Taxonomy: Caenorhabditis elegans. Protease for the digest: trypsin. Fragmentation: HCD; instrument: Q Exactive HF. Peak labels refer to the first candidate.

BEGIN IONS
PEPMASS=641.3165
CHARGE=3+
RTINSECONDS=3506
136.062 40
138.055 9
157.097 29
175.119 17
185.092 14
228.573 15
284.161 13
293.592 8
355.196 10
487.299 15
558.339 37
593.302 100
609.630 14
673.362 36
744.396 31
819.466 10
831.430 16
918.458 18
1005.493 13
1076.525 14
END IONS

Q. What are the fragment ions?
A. a2 at 157.10 | y1 at 175.12 | b2 at 185.09 | b3 at 284.16 | b4 at 355.20 | y4 at 487.30 | y5 at 558.34 | y6 at 673.36 | y7 at 744.40 | b9-H3PO4 at 819.47 | y8 at 831.43 | y9 at 918.46 | y10 at 1005.49 | y11 at 1076.53

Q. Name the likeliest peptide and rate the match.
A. SPVAKS(ph)PVASSSADASPKR
Probability: 0.99

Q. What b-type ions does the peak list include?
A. b2, b3 and b4.

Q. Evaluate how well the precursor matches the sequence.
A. theoretical_mz=641.3175; error=-1.5 ppm.

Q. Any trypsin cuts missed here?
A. Yes, 2; the enzyme did not cut after K5 and K18.